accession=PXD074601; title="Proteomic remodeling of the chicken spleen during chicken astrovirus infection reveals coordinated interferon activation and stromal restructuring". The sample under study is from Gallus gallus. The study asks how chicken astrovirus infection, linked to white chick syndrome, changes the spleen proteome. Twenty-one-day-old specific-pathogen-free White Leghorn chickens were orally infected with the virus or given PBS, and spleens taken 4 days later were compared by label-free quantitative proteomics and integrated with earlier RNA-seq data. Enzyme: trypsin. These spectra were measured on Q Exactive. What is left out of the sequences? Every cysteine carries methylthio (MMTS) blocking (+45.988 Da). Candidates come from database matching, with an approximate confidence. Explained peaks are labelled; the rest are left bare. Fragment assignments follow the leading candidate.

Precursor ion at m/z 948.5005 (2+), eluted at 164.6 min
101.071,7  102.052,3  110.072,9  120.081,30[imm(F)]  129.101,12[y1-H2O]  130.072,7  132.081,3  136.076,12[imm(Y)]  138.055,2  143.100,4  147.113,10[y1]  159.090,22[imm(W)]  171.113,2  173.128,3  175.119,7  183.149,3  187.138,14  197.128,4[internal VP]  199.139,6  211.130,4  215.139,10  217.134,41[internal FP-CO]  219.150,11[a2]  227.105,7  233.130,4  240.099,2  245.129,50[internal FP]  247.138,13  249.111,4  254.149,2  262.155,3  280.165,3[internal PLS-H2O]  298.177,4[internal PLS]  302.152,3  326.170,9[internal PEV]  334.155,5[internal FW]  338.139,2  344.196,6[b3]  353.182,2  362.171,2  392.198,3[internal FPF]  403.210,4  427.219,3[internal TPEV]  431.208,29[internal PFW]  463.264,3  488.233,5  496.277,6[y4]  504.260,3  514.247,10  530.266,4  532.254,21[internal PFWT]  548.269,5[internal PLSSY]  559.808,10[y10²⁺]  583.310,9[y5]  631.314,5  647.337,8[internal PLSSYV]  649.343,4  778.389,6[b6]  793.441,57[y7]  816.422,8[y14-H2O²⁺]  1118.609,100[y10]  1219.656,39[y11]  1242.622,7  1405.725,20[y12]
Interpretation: VFPFWTPEVPLSSYVK
Confidence: confident
PTMs: none
Elemental formula: C95H134N18O23
Bond coverage: 8 of 15
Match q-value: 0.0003